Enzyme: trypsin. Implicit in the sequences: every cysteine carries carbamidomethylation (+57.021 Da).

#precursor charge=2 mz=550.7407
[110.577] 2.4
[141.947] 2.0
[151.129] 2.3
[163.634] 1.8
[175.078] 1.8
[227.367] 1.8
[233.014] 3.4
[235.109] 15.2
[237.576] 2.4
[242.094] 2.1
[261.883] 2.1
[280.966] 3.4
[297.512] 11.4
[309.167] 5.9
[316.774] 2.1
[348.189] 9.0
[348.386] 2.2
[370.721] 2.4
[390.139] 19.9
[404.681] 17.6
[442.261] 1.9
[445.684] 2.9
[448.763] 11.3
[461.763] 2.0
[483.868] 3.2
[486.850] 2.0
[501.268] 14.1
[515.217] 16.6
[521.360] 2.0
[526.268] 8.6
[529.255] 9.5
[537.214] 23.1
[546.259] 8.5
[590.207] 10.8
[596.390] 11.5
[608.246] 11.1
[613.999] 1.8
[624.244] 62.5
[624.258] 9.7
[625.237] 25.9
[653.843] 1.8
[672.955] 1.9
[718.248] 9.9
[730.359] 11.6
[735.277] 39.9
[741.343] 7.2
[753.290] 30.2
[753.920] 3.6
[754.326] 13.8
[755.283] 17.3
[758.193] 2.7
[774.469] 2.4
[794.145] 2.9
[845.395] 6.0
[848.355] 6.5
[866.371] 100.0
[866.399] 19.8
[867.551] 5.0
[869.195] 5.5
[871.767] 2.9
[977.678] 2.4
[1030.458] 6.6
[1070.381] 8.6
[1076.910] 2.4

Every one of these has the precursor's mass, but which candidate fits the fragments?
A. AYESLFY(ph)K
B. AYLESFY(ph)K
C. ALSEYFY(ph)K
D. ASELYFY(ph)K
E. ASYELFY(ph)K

AYLESFY(ph)K, choice B.

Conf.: 0.99
Assigned peaks: b2+ (235.109) | b3+ (348.189) | y2+ (390.139) | y7++ (515.217) | y3+ (537.214) | b5-H2O+ (546.259) | y4+ (624.244) | y5-H2O+ (735.277) | y5+ (753.290) | y6-H2O+ (848.355) | y6+ (866.371)